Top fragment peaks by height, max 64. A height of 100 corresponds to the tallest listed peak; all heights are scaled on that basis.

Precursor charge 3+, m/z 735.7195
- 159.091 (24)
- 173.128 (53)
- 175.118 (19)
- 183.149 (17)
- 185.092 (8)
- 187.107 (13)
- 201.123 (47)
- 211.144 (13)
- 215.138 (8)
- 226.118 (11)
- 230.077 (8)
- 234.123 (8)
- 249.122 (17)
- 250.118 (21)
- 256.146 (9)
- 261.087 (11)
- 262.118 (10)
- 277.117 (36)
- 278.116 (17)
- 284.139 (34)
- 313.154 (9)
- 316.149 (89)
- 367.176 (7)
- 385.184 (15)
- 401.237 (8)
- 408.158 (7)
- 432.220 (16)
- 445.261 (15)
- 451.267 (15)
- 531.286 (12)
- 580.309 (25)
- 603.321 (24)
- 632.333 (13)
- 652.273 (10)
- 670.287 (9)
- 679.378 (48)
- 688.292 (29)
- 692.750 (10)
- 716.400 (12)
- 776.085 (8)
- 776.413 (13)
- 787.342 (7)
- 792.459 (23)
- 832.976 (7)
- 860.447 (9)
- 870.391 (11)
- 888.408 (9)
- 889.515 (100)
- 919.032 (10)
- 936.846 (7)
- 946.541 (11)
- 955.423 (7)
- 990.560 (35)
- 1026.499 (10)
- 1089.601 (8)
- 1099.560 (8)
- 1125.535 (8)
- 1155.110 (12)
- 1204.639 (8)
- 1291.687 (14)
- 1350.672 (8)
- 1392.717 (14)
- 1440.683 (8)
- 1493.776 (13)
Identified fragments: y(1)+ 175.118, y(3)+ 451.267, y(4)+ 580.309, y(5)+ 679.378, y(6)+ 792.459, y(7)+ 889.515, y(7)++ 445.261, y(8)+ 990.560, y(10)+ 1204.639, y(11)+ 1291.687, y(12)+ 1392.717, y(13)+ 1493.776, b(2)+ 201.123, b(3)+ 316.149, a(2)+ 173.128, internal-IP-CO 183.149, internal-IP 211.144, internal-PW-CO 256.146, internal-PW 284.139, internal-PWT-H2O 367.176, internal-PWT 385.184, internal-PWTTSD 688.292, imm W 159.091
Shortlist:
1. SIDIPWTTSDVTPLVEIYR (0.99)
PTMs: none | Elemental formula: C101H157N23O32 | Monoisotopic mass: 2204.1365 Da | Precursor error: +0.1 ppm | From protein: Fat-body protein 1 (Fbp1, Q04691) | Taxon: Drosophila melanogaster | Order taken from the database: S1-I2, I4-W6, D10-V11, I17-Y18

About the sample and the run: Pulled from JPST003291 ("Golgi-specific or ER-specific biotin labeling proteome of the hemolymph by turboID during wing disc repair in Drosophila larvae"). The sample was obtained from Drosophila melanogaster. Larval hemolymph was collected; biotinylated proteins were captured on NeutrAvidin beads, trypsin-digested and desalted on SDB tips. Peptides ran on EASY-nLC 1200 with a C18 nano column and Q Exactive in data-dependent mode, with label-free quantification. Experimental condition: material: larval hemolymph; genotype: fat body Mgat2-V5-TurboID (Golgi-targeted); treatment: wing disc ablation. The enzyme used for digestion was trypsin. Measured on Q Exactive (HCD).